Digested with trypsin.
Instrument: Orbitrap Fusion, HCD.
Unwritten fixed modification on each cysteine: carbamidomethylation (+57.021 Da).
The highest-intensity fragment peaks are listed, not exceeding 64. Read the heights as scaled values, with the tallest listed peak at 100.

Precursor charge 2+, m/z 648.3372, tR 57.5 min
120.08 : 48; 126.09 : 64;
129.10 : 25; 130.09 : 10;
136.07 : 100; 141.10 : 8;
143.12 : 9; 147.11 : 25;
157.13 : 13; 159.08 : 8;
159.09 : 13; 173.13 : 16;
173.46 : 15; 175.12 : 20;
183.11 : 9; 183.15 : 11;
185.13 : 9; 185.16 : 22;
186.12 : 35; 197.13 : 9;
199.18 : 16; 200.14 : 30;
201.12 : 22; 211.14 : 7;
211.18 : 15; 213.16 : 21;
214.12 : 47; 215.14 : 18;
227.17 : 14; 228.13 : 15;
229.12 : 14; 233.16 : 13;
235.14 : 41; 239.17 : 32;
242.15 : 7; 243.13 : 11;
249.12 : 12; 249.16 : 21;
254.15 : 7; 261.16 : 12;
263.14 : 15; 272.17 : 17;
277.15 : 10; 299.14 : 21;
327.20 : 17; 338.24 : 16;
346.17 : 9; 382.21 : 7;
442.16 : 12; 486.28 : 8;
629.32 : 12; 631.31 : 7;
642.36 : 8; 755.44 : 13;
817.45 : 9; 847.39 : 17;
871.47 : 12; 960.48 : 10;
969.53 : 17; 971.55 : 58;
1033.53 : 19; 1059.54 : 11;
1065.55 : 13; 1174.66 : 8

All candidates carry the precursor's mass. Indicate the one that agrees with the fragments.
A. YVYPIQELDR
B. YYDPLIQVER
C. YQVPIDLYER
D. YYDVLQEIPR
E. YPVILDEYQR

D, that is, YYDVLQEIPR. The matched b and y ions number 3 for A, 3 for B, 1 for C, 6 for D and 1 for E.

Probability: 0.99
Peak labels: {"immonium Y": 136.07, "y1": 175.12, "y2": 272.17, "a2": 299.14, "b3": 442.16, "y5": 642.36, "y6": 755.44, "y8": 969.53}